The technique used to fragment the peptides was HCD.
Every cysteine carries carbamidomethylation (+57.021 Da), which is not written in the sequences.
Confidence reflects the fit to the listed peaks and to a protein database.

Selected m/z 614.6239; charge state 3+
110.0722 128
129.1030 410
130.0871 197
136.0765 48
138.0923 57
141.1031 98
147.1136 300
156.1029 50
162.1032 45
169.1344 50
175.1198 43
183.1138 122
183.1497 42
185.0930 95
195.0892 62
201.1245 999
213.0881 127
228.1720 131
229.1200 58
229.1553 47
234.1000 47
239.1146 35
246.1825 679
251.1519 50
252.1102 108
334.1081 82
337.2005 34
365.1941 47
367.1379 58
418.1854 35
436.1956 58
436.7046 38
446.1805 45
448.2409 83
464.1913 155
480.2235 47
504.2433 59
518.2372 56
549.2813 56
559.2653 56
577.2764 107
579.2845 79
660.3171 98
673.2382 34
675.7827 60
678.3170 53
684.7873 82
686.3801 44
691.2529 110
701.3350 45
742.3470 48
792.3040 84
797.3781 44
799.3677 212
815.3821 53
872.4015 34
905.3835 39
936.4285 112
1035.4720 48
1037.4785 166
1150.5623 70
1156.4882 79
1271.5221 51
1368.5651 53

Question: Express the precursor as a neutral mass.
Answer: 1840.850 Da = 3 × (m/z − 1.00728).

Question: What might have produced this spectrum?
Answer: {"DLPDGGHLTHGYMSDVK": "confident"}

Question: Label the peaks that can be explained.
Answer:
mz,ion
147.1136,y1
246.1825,y2
448.2409,y4
579.2845,y5
742.3470,y6
799.3677,y7
936.4285,y8
1037.4785,y9
1150.5623,y10
701.3350,y13++
229.1200,b2
129.1030,y1-H2O
130.0871,y1-NH3
228.1720,y2-H2O
229.1553,y2-NH3
201.1245,a2
185.0930,int. PD-CO
195.0892,int. GH
213.0881,int. PD
239.1146,int. TH
251.1519,int. HL
252.1102,int. GGH
334.1081,int. MSD
365.1941,int. GGHL
367.1379,int. DGGH
464.1913,int. PDGGH
577.2764,int. PDGGHL
110.0722,imm H
136.0765,imm Y